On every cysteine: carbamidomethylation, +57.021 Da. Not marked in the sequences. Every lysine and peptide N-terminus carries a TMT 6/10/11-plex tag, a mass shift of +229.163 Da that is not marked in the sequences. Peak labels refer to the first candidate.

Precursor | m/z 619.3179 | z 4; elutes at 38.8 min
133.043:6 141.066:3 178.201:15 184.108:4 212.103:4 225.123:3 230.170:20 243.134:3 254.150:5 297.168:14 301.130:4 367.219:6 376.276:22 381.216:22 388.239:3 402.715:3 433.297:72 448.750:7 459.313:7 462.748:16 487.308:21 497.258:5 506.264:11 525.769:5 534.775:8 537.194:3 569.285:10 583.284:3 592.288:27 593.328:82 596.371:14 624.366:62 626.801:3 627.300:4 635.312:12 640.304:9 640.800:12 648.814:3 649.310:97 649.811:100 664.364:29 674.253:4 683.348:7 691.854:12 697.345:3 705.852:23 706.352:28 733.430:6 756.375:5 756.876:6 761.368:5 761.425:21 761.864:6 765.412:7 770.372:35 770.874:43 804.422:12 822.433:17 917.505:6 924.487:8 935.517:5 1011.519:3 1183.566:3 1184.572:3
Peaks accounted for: y1+ = 376.28 | y2+ = 433.30 | y3+ = 593.33 | y3++ = 297.17 | y4+ = 664.36 | y5+ = 765.41 | y6+ = 822.43 | y7+ = 935.52 | b2+ = 388.24 | b3+ = 487.31 | b4+ = 624.37 | b5+ = 761.43 | b5++ = 381.22 | b6+ = 924.49 | b6++ = 462.75 | b7+ = 1011.52 | b7++ = 506.26 | b8++ = 534.78 | b9+ = 1183.57 | b9++ = 592.29 | b10++ = 649.31 | b11++ = 705.85 | b12++ = 770.37 | y6-H2O+ = 804.42 | y6-H2O++ = 402.72 | y7-H2O+ = 917.51 | b7-H2O++ = 497.26 | b8-H2O++ = 525.77 | b9-H2O++ = 583.28 | b10-H2O++ = 640.30 | b10-NH3++ = 640.80 | b12-H2O++ = 761.37 | b12-NH3++ = 761.86 | a3+ = 459.31 | a4+ = 596.37 | a5+ = 733.43 | internal-IE-H2O = 225.12 | internal-IE = 243.13 | internal-HY = 301.13 | imm C(cam) = 133.04 | tag ion = 230.17 | b10++ isotope = 649.81 | b11++ isotope = 706.35 | b12++ isotope = 770.87 | b9+ isotope = 1184.57
Interpretation: TGVHHYSGN[+0.9840]NIELGTACGK
Confidence: fairly high, 95%
Mods: deamidation on N9 | Theoretical neutral mass: 2473.2426 Da | Error: -0.0 ppm | Cleavages seen: 17 of 18 | Order not shown by the fragments: T1-G2

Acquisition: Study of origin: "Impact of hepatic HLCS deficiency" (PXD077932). Taxon: Mus musculus. The sample: run type: fraction series; material: liver; genotype: Hlcs floxed; time: 24 h fasted; tmt mix: eGFP-injected control and iCre-injected Hlcs liver knockout; fraction: 13. Digestion of the proteins employed trypsin. Mass spectrometer: Orbitrap Fusion Lumos. Fragmentation method: HCD.